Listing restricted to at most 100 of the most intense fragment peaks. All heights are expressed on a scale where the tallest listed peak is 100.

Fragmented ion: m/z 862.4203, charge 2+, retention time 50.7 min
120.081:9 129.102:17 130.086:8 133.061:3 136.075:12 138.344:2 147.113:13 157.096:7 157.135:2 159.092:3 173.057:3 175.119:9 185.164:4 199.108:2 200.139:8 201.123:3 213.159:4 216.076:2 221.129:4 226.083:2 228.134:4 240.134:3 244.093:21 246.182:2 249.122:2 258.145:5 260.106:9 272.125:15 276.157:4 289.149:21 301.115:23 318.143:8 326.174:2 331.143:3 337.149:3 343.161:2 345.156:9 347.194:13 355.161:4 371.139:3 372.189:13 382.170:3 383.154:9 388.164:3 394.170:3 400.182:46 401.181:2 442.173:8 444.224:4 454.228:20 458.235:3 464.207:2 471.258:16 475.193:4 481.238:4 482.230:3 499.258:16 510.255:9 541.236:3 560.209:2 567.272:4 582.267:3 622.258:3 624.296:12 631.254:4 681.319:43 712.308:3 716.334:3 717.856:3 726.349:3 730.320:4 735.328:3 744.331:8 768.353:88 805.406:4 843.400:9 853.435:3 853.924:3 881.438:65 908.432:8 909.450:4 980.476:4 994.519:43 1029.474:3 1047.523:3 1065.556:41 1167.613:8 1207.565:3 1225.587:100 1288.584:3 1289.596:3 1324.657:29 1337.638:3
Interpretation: VGDQVC(cam)ALLSGGGYAEK (firm, 99%)
Mods: carbamidomethylation on C6
Calculated monoisotopic mass: 1722.8247 Da
Peak assignments: y12 = 1225.59, y8 = 768.35, y9 = 881.44, b4 = 400.18, y7 = 681.32, y10 = 994.52, y11 = 1065.56, y13 = 1324.66, internal GDQ = 301.12, internal DQ = 244.09, a2 = 129.10, a5 = 471.26, b5 = 499.26, b3 = 272.13, a4 = 372.19, y1 = 147.11, y3 = 347.19, Imm-Y = 136.08, y6 = 624.30, y4 = 510.26, internal VC(cam) = 260.11, b8 = 843.40, internal C(cam)AL = 345.16, b4-NH3 = 383.15, internal QV-CO = 200.14, y1-NH3 = 130.09, b2 = 157.10, y2-H2O = 258.15, b7 = 730.32, y2 = 276.16, b5-H2O = 481.24, y5 = 567.27, internal QV = 228.13, internal VC(cam)AL = 444.22, y12-H2O = 1207.57, internal VC(cam)A = 331.14, internal LS = 201.12, b5-NH3 = 482.23, internal QVC(cam) = 388.16, b4-H2O = 382.17, b7-H2O = 712.31, internal GD = 173.06, y14-H2O^2 = 717.86, internal DQV = 343.16

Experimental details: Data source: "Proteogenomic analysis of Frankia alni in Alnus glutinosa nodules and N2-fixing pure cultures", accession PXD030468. Sample conditions: organism: Frankia alni; strain: ACN14a. Digestion of the proteins employed trypsin. Source instrument: Q Exactive HF.